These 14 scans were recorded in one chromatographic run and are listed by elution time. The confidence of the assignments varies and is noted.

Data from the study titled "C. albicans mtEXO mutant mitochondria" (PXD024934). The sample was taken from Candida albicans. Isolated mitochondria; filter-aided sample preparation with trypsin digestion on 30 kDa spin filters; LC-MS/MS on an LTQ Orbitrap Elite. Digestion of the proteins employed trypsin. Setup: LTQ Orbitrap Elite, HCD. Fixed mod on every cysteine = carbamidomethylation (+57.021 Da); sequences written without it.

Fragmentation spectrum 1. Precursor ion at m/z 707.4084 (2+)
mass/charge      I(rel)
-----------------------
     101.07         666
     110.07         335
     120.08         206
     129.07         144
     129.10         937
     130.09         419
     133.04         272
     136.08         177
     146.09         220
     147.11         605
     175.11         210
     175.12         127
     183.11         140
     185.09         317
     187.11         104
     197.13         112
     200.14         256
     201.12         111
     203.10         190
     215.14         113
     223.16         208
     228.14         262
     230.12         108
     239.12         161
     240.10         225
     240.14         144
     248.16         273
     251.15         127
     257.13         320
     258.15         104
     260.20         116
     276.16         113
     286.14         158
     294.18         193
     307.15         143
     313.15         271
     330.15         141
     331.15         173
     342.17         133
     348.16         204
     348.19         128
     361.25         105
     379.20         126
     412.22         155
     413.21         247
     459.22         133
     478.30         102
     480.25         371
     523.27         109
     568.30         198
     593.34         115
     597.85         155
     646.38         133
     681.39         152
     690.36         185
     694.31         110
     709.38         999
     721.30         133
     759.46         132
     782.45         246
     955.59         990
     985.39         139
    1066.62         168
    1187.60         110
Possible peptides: {"TTQQPVIEELKK": "moderate"}
What each peak is:
- y1, 147.11
- y5, 646.38
- y6, 759.46
- y8, 955.59
- y8(2+), 478.30
- b2, 203.10
- b4, 459.22
- y1-H2O, 129.10
- y1-NH3, 130.09
- y9-NH3, 1066.62
- y10-NH3(2+), 597.85
- b2-H2O, 185.09
- b3-H2O, 313.15
- a2, 175.11
- int(PVIEE), 568.30
- int(PVIEEL), 681.39
- imm. Q, 101.07

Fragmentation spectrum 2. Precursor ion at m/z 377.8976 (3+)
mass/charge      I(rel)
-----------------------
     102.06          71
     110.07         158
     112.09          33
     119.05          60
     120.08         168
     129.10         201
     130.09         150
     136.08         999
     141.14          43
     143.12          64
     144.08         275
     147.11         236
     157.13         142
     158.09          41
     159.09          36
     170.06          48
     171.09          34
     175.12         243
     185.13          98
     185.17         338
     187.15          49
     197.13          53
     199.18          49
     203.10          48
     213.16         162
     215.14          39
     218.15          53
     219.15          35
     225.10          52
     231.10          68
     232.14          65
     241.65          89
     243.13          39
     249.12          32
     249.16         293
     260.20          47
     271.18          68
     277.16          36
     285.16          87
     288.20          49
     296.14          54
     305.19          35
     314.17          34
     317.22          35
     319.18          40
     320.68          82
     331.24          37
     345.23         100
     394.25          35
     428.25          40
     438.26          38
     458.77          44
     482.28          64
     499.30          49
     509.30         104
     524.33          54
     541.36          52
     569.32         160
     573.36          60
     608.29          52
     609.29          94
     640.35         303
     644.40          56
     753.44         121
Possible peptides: {"ITEFVPLRR with an M+1 precursor": "strong"}
Modifications: none
What each peak is:
- y1, 175.12
- y4, 541.36
- y4(2+), 271.18
- y6(2+), 394.25
- y7(2+), 458.77
- y8(2+), 509.30
- b2, 215.14
- y1-NH3, 158.09
- y4-NH3, 524.33
- b2-H2O, 197.13
- a2, 187.15
- imm. E, 102.06
- imm. R-NH3, 112.09
- imm. F, 120.08

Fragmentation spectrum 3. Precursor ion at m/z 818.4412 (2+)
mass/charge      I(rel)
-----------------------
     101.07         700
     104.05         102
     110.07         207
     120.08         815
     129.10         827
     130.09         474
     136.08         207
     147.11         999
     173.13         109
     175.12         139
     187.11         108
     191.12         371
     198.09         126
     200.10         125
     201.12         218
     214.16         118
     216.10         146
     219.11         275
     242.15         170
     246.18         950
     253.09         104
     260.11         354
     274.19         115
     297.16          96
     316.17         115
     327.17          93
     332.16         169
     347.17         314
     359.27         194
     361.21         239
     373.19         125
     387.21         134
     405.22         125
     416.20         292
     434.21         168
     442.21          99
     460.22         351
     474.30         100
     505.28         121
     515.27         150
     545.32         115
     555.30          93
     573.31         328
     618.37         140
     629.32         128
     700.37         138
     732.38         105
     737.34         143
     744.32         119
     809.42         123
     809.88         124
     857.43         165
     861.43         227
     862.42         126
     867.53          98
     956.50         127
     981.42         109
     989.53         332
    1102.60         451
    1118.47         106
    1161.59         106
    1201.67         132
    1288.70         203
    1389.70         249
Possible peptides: {"FAQSVLKEEEIDVK with an M+1 precursor": "very strong"}
Modifications: none
What each peak is:
- y1, 147.11
- y2, 246.18
- y3, 361.21
- y4, 474.30
- y6, 732.38
- y7, 861.43
- y8, 989.53
- y9, 1102.60
- y10, 1201.67
- y11, 1288.70
- b2, 219.11
- b3, 347.17
- b4, 434.21
- b10, 1161.59
- b12, 1389.70
- y1-H2O, 129.10
- y1-NH3, 130.09
- y12-NH3(2+), 700.37
- b4-H2O, 416.20
- b5-H2O, 515.27
- b11-NH3(2+), 629.32
- a2, 191.12
- prec-NH3(2+), 809.42
- int(SV), 187.11
- int(QS-H2O), 198.09
- int(AQ), 200.10
- int(QS), 216.10
- imm. Q, 101.07
- imm. F, 120.08

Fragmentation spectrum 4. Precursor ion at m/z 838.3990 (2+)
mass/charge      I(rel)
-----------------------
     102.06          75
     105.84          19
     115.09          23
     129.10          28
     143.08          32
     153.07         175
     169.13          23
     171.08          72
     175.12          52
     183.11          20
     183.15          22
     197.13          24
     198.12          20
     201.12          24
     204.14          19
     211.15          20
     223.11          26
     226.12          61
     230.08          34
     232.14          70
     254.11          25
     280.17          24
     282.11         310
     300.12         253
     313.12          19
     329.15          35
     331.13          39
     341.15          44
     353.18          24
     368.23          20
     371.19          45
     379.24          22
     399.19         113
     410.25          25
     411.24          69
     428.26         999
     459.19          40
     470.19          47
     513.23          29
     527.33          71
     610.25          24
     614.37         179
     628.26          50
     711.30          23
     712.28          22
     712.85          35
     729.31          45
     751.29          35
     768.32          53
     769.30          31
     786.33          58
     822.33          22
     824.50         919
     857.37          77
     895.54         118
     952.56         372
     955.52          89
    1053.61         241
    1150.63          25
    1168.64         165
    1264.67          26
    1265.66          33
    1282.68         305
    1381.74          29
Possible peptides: {"SYPQDEPPDVTELGK with an M+1 precursor": "very weak"}
What each peak is:
- y2, 204.14
- y9, 955.52
- y13(2+), 712.85
- y1-H2O, 129.10
- b4-NH3, 459.19
- a2, 223.11
- imm. E, 102.06

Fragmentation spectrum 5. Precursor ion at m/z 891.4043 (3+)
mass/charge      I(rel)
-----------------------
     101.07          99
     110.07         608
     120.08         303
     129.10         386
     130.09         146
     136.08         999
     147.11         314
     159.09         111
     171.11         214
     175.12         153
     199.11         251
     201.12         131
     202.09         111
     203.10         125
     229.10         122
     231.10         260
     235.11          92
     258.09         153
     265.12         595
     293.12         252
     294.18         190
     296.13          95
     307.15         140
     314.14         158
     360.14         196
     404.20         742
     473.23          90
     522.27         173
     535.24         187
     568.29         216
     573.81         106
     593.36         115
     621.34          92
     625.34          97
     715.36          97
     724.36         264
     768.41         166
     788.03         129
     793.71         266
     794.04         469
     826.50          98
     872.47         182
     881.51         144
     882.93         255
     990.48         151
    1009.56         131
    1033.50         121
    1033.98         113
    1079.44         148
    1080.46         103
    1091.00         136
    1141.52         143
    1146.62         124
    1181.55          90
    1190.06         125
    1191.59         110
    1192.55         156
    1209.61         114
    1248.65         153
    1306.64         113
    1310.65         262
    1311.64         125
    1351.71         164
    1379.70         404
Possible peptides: {"YEPTDSSNNSDESVHQLFVNNFK with an M+1 precursor": "strong"}
Modifications: none
What each peak is:
- y1, 147.11
- y2, 294.18
- y4, 522.27
- y5, 621.34
- y6, 768.41
- y7, 881.51
- y8, 1009.56
- y9, 1146.62
- y9(2+), 573.81
- y18(2+), 1033.50
- y19(2+), 1091.00
- y20(2+), 1141.52
- y21(2+), 1190.06
- y21(3+), 793.71
- b2, 293.12
- y1-H2O, 129.10
- y1-NH3, 130.09
- y21-NH3(2+), 1181.55
- a2, 265.12
- int(PTD-H2O), 296.13
- int(PTD), 314.14
- imm. Q, 101.07
- imm. H, 110.07
- imm. F, 120.08
- imm. Y, 136.08
- y21(3+) iso1, 794.04

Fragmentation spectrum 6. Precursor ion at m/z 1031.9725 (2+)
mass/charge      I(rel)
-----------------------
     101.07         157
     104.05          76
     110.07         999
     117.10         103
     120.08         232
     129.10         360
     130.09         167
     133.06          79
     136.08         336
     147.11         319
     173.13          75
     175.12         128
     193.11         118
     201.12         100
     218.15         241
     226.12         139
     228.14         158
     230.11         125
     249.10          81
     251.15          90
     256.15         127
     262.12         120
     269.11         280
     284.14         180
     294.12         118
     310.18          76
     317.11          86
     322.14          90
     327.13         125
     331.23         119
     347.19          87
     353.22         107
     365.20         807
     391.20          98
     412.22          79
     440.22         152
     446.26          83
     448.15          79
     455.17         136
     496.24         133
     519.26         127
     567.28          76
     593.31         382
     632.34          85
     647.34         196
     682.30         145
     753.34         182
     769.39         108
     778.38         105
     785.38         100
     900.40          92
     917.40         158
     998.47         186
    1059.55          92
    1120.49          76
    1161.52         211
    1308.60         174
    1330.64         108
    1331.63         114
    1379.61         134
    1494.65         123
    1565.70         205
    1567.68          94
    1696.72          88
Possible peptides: {"VQHMADAFYGYMSNDIAK with an M+2 precursor": "very strong"}
Modifications: none
What each peak is:
- y1, 147.11
- y2, 218.15
- y3, 331.23
- y4, 446.26
- y6, 647.34
- y7, 778.38
- y9, 998.47
- y10, 1161.52
- y11, 1308.60
- y12, 1379.61
- y13, 1494.65
- y14, 1565.70
- y15, 1696.72
- y16(2+), 917.40
- b2, 228.14
- b3, 365.20
- b4, 496.24
- b5, 567.28
- b6, 682.30
- b7, 753.34
- b8, 900.40
- b10, 1120.49
- y1-H2O, 129.10
- y1-NH3, 130.09
- y2-NH3, 201.12
- b3-H2O, 347.19
- int(HM), 269.11
- int(SND), 317.11
- int(MSND), 448.15
- int(HMAD), 455.17
- imm. Q, 101.07
- imm. M, 104.05
- imm. H, 110.07
- imm. F, 120.08
- imm. Y, 136.08

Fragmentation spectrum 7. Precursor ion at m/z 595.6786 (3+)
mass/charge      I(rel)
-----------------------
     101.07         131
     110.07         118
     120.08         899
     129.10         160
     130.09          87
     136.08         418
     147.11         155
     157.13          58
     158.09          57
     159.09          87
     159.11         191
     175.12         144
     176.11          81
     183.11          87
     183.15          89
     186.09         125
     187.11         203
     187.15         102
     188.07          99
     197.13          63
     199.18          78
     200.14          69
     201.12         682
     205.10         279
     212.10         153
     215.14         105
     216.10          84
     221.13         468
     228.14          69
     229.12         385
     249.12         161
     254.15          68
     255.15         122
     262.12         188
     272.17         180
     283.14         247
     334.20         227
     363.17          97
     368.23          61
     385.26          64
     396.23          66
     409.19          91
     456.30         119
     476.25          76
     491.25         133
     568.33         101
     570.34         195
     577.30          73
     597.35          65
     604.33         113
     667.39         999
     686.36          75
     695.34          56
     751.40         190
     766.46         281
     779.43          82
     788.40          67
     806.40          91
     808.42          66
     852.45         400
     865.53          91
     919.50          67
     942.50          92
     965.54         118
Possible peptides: {"FTNITTQLVVPNAIPR with an M+1 precursor": "very strong"}
Modifications: none
What each peak is:
- y1, 175.12
- y2, 272.17
- y3, 385.26
- y4, 456.30
- y5, 570.34
- y6, 667.39
- y6(2+), 334.20
- y7, 766.46
- y8, 865.53
- b2, 249.12
- b3, 363.17
- b4, 476.25
- b5, 577.30
- b7, 806.40
- b8, 919.50
- y1-NH3, 158.09
- y2-NH3, 255.15
- y3-NH3, 368.23
- b7-H2O, 788.40
- a2, 221.13
- int(NA), 186.09
- int(IT-CO), 187.15
- int(VP), 197.13
- int(NI-CO), 200.14
- int(PN), 212.10
- int(IT), 215.14
- int(TN), 216.10
- int(NI), 228.14
- int(PNA), 283.14
- int(PNAI), 396.23
- imm. Q, 101.07
- imm. F, 120.08

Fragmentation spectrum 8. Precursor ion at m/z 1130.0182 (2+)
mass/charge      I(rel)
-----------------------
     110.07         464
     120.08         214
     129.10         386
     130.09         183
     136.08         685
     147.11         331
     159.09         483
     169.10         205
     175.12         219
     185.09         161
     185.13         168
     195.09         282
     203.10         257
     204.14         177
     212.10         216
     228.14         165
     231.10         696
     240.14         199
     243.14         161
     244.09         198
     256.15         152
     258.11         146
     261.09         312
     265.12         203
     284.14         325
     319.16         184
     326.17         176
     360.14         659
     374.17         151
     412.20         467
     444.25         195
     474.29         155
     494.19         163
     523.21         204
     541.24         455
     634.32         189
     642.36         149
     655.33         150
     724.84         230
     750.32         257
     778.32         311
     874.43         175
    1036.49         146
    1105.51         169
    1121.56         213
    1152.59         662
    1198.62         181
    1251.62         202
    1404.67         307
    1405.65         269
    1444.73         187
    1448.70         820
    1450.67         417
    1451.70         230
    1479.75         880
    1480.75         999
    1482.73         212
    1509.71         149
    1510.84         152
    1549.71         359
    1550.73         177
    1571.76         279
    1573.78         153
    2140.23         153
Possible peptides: {"TEEYWTPNCDFNGAVDLVK with an M+1 precursor": "moderate"}
What each peak is:
- y1, 147.11
- y4, 474.29
- y13, 1448.70
- y13(2+), 724.84
- b2, 231.10
- b3, 360.14
- b4, 523.21
- y1-H2O, 129.10
- y1-NH3, 130.09
- a2, 203.10
- int(GAV), 228.14
- imm. F, 120.08
- imm. Y, 136.08
- imm. W, 159.09

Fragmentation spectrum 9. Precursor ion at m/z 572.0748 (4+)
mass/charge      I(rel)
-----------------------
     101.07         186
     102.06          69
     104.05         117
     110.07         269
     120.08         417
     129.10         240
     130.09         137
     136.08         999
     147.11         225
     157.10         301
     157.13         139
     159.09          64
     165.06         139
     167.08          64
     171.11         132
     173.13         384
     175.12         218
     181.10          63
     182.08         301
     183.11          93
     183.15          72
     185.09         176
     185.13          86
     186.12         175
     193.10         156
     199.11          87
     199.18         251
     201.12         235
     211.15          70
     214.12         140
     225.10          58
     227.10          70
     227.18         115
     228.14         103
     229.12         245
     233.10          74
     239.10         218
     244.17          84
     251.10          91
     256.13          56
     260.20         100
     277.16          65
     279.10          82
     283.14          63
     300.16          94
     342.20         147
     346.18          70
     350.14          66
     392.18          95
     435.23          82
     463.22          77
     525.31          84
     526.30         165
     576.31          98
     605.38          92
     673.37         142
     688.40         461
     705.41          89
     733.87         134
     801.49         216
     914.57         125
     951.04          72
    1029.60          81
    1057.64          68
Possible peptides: {"SPTVDYLVHSKPEIITMLIK with an M+1 precursor": "strong"}
Modifications: none
What each peak is:
- y1, 147.11
- y2, 260.20
- y5, 605.38
- y9, 1057.64
- y12(2+), 705.41
- b2, 185.09
- y1-H2O, 129.10
- y1-NH3, 130.09
- b2-H2O, 167.08
- a2, 157.10
- int(ITM), 346.18
- int(DYL), 392.18
- imm. E, 102.06
- imm. M, 104.05
- imm. H, 110.07
- imm. Y, 136.08

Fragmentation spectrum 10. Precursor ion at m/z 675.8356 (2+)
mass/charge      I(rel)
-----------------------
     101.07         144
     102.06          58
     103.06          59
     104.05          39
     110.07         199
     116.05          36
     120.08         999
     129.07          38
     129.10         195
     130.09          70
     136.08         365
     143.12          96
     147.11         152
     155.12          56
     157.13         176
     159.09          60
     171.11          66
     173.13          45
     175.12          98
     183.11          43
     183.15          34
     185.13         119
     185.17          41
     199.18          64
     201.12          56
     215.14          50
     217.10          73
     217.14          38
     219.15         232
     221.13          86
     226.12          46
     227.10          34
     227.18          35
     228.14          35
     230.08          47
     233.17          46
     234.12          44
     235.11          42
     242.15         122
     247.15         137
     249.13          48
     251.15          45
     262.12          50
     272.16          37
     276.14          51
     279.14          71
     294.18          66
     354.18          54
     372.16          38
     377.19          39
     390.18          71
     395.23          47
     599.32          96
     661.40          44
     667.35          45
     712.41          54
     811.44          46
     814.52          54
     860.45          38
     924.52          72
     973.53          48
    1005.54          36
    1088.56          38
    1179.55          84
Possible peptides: {"FNDNFIGFTFK with an M+1 precursor": "strong"}
Modifications: none
What each peak is:
- y1, 147.11
- y2, 294.18
- y3, 395.23
- y5, 599.32
- y6, 712.41
- y8, 973.53
- y9, 1088.56
- b2, 262.12
- y1-H2O, 129.10
- y1-NH3, 130.09
- a2, 234.12
- imm. F, 120.08

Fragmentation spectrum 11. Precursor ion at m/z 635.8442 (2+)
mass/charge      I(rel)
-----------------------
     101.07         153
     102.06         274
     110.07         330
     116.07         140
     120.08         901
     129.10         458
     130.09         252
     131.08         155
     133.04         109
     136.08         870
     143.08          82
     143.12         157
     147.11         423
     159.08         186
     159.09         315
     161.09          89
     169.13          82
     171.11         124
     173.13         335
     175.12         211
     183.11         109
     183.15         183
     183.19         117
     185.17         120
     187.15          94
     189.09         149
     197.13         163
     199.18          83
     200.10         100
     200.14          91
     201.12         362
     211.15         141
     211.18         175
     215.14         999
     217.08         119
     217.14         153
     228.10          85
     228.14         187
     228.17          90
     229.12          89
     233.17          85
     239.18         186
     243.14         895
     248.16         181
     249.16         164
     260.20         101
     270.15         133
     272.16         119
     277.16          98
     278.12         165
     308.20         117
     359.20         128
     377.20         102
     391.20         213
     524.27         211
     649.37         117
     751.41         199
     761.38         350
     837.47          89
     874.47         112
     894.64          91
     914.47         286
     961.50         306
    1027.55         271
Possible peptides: {"LELYNLFETK with an M+1 precursor": "very strong"}
Modifications: none
What each peak is:
- y1, 147.11
- y2, 248.16
- y3, 377.20
- y4, 524.27
- y6, 751.41
- y7, 914.47
- y8, 1027.55
- b2, 243.14
- y1-H2O, 129.10
- y1-NH3, 130.09
- y3-H2O, 359.20
- a2, 215.14
- int(NL-CO), 200.14
- int(NL), 228.14
- int(LY-CO), 249.16
- int(LY), 277.16
- int(YN), 278.12
- int(LYN), 391.20
- imm. E, 102.06
- imm. F, 120.08
- imm. Y, 136.08

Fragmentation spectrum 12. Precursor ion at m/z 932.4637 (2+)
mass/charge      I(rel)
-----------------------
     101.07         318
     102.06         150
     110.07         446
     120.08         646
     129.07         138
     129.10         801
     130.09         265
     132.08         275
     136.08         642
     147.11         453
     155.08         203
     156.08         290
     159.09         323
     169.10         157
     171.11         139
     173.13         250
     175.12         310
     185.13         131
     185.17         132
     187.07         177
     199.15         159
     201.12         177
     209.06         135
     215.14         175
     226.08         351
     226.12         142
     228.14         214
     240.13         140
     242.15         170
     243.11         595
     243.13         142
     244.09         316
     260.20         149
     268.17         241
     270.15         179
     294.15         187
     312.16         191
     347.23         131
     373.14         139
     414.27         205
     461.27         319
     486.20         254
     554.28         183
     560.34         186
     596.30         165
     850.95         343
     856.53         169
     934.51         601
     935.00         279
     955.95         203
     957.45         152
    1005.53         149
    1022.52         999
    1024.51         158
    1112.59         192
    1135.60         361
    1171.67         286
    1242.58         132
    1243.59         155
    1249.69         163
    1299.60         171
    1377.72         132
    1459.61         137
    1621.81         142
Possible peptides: {"NQNEELIGEEFVNSLK with an M+1 precursor": "strong", "NQN(+0.98)EELIGEEFVNSLK": "very weak"}
Either deamidation, or the instrument picked a heavier isotope.
Modifications: none
What each peak is (first sequence):
- y1, 147.11
- y2, 260.20
- y3, 347.23
- y4, 461.27
- y5, 560.34
- y9, 1022.52
- y10, 1135.60
- b2, 243.11
- b4, 486.20
- y1-H2O, 129.10
- y1-NH3, 130.09
- b2-NH3, 226.08
- int(NEE), 373.14
- imm. Q, 101.07
- imm. E, 102.06
- imm. F, 120.08

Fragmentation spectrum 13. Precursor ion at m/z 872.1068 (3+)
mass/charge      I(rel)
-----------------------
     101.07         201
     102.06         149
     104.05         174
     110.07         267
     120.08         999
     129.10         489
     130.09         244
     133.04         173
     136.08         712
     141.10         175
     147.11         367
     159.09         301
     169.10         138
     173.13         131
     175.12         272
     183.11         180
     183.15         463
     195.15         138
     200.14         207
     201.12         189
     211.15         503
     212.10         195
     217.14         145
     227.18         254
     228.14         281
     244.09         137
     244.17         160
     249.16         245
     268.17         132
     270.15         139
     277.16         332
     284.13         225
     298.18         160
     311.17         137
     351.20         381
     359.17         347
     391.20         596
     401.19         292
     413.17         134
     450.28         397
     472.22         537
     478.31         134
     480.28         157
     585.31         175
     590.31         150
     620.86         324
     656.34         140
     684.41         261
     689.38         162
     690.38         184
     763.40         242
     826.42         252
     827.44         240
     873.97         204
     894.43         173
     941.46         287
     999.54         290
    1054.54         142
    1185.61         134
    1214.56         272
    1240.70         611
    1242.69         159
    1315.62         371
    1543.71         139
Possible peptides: {"IPISSLSEPFN(+0.98)ITCIDFNDFRK": "strong"}
Modifications: deamidation on N11
What each peak is:
- y1, 147.11
- y3, 450.28
- y6, 826.42
- y7, 941.46
- y8, 1054.54
- y9, 1214.56
- y10, 1315.62
- y12, 1543.71
- y14(2+), 894.43
- b2, 211.15
- b8, 827.44
- y1-H2O, 129.10
- y1-NH3, 130.09
- y3-NH3(2+), 217.14
- b5-H2O, 480.28
- a2, 183.15
- int(PIS), 298.18
- imm. E, 102.06
- imm. F, 120.08
- imm. C(cam), 133.04

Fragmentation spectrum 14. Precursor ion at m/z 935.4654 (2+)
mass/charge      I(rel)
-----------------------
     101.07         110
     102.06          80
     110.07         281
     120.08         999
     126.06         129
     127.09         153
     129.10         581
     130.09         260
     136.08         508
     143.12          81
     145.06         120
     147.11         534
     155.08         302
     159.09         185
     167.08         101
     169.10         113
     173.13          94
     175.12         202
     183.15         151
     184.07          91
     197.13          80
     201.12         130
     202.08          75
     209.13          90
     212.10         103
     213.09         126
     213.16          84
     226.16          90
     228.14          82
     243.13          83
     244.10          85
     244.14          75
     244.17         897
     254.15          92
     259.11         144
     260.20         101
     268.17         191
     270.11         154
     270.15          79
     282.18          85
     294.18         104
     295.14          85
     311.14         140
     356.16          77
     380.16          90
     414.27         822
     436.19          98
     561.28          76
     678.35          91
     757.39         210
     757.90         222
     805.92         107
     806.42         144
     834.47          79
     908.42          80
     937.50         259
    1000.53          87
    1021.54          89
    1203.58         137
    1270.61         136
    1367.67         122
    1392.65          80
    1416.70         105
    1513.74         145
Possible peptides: {"GSNPPPATFSFEFFVPK with an M+1 precursor": "moderate"}
What each peak is:
- y1, 147.11
- y2, 244.17
- y8, 1000.53
- y12, 1416.70
- y13(2+), 757.39
- y14(2+), 805.92
- b2, 145.06
- b3, 259.11
- b4, 356.16
- y1-H2O, 129.10
- y1-NH3, 130.09
- y2-H2O, 226.16
- b5-NH3, 436.19
- int(PAT), 270.15
- imm. E, 102.06
- imm. F, 120.08
- y13(2+) iso1, 757.90
- y14(2+) iso1, 806.42